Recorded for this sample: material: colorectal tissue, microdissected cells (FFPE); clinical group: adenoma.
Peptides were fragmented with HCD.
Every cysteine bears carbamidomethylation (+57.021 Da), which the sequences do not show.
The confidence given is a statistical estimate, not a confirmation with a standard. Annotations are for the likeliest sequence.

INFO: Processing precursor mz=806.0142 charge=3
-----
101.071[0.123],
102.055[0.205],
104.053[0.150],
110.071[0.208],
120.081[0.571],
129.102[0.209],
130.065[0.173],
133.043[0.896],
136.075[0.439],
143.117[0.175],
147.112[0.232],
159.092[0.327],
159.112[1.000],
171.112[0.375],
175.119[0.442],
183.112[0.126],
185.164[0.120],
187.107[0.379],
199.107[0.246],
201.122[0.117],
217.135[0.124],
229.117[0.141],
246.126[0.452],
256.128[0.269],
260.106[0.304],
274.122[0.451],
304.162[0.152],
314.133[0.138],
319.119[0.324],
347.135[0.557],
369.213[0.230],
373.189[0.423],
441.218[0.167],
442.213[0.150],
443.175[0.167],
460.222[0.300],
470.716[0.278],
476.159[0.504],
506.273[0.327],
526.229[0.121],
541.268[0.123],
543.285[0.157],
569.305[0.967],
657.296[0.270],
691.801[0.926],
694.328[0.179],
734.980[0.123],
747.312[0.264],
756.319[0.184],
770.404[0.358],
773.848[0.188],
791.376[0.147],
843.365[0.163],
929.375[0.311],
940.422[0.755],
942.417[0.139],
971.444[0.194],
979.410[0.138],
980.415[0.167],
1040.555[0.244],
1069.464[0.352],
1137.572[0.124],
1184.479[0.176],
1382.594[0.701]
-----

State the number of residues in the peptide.
It has 19 residues.

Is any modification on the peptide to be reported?
None to report.

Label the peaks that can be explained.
{"175.119": "y(1) +R", "304.162": "y(2) +E", "441.218": "y(3) +H", "657.296": "y(5) +SE", "843.365": "y(6) +W", "940.422": "y(7) +P", "470.716": "y(7)²⁺", "1069.464": "y(8) +E", "1184.479": "y(9) +D", "1382.594": "y(11) +PT", "691.801": "y(11)²⁺", "756.319": "y(12)²⁺ +E", "929.375": "y(14)²⁺ +CW", "187.107": "b(2) +SV", "347.135": "b(3) +C", "460.222": "b(4) +L", "526.229": "y(8)-H2O²⁺", "747.312": "y(12)-H2O²⁺", "442.213": "b(4)-H2O", "159.112": "a(2)", "171.112": "internal PT-CO", "199.107": "internal PT", "246.126": "internal CL-CO", "260.106": "internal VC", "274.122": "internal CL", "314.133": "internal PTD", "373.189": "internal VCL", "443.175": "internal EPTD", "476.159": "internal CWE", "102.055": "immonium E", "110.071": "immonium H", "133.043": "immonium C(cam)", "159.092": "immonium W"}

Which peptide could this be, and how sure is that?
#1 SVCLVCWEPTDEPWSEHER (confidence 99%)